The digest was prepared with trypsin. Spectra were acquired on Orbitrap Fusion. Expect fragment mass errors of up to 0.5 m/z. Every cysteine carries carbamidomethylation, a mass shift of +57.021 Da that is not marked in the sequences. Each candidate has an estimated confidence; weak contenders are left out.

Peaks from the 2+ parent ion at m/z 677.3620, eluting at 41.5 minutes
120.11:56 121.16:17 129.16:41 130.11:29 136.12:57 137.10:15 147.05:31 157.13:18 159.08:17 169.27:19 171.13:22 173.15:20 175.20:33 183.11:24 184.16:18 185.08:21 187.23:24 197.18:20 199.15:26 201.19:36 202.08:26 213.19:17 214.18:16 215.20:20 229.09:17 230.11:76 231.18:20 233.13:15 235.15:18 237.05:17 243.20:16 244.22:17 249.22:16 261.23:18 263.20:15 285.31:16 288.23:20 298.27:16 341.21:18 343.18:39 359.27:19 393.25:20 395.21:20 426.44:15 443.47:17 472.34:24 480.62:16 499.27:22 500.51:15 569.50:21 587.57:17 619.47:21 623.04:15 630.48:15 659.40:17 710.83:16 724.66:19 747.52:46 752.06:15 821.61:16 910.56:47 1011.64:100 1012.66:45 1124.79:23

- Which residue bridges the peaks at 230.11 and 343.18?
  The step is 113.07; leucine or isoleucine (L/I) has residue mass 113.08 and matches it.

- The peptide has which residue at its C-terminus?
  R, that is, arginine.

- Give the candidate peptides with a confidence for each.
  NDITYQFIALR (secure, 99%)

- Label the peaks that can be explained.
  {"120.11": "immonium F", "136.12": "immonium Y", "157.13": "y1-H2O", "175.20": "y1", "213.19": "b2-NH3", "230.11": "b2", "288.23": "y2", "341.21": "y3-H2O", "343.18": "b3", "359.27": "y3", "472.34": "y4", "619.47": "y5", "747.52": "y6", "910.56": "y7", "1011.64": "y8", "1012.66": "y8 isotope", "1124.79": "y9"}

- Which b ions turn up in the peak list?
  b2 and b3.

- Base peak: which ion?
  The peak at m/z 1011.64 is y8: the last 8 residues (TYQFIALR), charge 1+.